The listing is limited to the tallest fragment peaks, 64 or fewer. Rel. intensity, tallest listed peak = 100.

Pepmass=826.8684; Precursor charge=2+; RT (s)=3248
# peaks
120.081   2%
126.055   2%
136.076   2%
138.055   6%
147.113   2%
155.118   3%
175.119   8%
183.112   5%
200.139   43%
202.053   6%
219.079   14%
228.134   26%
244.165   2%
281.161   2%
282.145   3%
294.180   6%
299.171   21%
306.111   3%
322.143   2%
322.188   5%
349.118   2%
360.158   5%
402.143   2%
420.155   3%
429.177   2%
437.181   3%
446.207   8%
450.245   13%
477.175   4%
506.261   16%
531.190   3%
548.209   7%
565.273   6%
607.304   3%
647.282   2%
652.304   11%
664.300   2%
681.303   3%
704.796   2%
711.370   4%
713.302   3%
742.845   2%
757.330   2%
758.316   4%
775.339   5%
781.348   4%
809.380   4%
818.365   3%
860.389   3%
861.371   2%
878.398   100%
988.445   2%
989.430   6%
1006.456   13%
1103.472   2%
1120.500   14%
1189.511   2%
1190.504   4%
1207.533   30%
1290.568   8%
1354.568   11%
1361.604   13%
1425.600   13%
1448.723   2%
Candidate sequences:
* NIAM(ox)SNQPESDQFR, 99%
Theoretical neutral mass: 1651.7260 Da
Error: -2.3 ppm
Share of listed intensity explained: 82%
Backbone bonds with an ion: 12 of 13
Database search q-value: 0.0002
Peak identities: 175.119: y1, 322.188: y2, 450.245: y3, 565.273: y4, 652.304: y5, 781.348: y6, 878.398: y7, 1006.456: y8, 1120.500: y9, 1207.533: y10, 1354.568: y11, 1425.600: y12, 713.302: y12(2+), 228.134: b2, 299.171: b3, 446.207: b4, 647.282: b6, 775.339: b7, 860.389: y7-H2O, 861.371: y7-NH3, 988.445: y8-H2O, 989.430: y8-NH3, 1103.472: y9-NH3, 1189.511: y10-H2O, 1190.504: y10-NH3, 1290.568: y11-CH4SO, 1361.604: y12-CH4SO, 681.303: y12-CH4SO(2+), 704.796: y12-NH3(2+), 281.161: b3-H2O, 282.145: b3-NH3, 429.177: b4-NH3, 757.330: b7-H2O, 758.316: b7-NH3, 200.139: a2, 219.079: int(AM(ox)), 306.111: int(AM(ox)S), 349.118: int(M(ox)SN), 420.155: int(AM(ox)SN), 477.175: int(M(ox)SNQ), 120.081: Imm-F

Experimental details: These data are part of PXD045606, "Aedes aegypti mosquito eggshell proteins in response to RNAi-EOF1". The material is from Aedes aegypti aegypti. The sample: material: eggshell from mature ovarian follicles; extract: 6 M guanidine hydrochloride extraction, gel band; time: 4 days after blood meal. Proteolysis: trypsin. These spectra were measured on Q Exactive Plus.